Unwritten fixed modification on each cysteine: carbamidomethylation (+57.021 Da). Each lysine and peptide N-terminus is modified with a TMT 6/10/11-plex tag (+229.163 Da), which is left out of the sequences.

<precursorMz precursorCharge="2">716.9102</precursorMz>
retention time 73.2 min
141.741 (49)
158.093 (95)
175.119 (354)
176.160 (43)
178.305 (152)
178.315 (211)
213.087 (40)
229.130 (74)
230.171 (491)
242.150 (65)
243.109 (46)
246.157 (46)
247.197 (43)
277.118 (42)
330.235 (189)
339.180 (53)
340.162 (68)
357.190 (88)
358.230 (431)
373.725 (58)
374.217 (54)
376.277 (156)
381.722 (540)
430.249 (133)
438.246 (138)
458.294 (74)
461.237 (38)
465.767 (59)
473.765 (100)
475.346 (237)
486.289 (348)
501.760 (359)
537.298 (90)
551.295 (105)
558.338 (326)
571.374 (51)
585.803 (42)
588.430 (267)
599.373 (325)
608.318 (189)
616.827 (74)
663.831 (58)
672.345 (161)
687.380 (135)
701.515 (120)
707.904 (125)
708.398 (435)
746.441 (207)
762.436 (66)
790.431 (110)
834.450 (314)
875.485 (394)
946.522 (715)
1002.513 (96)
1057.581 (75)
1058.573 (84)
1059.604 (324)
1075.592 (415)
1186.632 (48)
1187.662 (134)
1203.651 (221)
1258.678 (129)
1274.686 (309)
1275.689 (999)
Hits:
  QQLFEAIQAR (0.99)
Chemical formula: C61[13C]4H106N17[15N]O18 | Monoisotopic mass: 1431.8037 Da | Precursor error: +1.5 ppm | Matched intensity: 54% | Bonds covered: 9 of 9 | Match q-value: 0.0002 | Observed mass: 1431.806 Da | Stretches of unproven order: none
Labelled peaks:
141.741 (49) (?)
158.093 (95) (y1-NH3)
175.119 (354) (y1)
176.160 (43) (?)
178.305 (152) (?)
178.315 (211) (?)
213.087 (40) (?)
229.130 (74) (y2-NH3)
230.171 (491) (whole tag)
242.150 (65) (internal-QL)
243.109 (46) (?)
246.157 (46) (y2)
247.197 (43) (?)
277.118 (42) (internal-FE)
330.235 (189) (a1)
339.180 (53) (?)
340.162 (68) (?)
357.190 (88) (y3-NH3)
358.230 (431) (b1)
373.725 (58) (?)
374.217 (54) (y3)
376.277 (156) (?)
381.722 (540) (?)
430.249 (133) (?)
438.246 (138) (?)
458.294 (74) (a2)
461.237 (38) (internal-LFEA)
465.767 (59) (?)
473.765 (100) (?)
475.346 (237) (?)
486.289 (348) (b2)
501.760 (359) (?)
537.298 (90) (?)
551.295 (105) (?)
558.338 (326) (y5)
571.374 (51) (a3)
585.803 (42) (?)
588.430 (267) (?)
599.373 (325) (b3)
608.318 (189) (?)
616.827 (74) (?)
663.831 (58) (?)
672.345 (161) (?)
687.380 (135) (y6)
701.515 (120) (?)
707.904 (125) (precursor-H2O²⁺)
708.398 (435) (precursor-NH3²⁺)
746.441 (207) (b4)
762.436 (66) (?)
790.431 (110) (?)
834.450 (314) (y7)
875.485 (394) (b5)
946.522 (715) (b6)
1002.513 (96) (?)
1057.581 (75) (y9-H2O)
1058.573 (84) (y9-NH3)
1059.604 (324) (b7)
1075.592 (415) (y9)
1186.632 (48) (?)
1187.662 (134) (b8)
1203.651 (221) (?)
1258.678 (129) (?)
1274.686 (309) (?)
1275.689 (999) (?)

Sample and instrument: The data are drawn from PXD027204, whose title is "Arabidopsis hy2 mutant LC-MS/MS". The material is from Arabidopsis thaliana. Sample conditions: strain: Col-4; material: seedlings; genotype: wild type; medium: half-strength Murashige and Skoog, 1% sucrose, agar; fraction: 5. The proteins had been digested by trypsin. Which instrument and fragmentation? Orbitrap Fusion Lumos and HCD.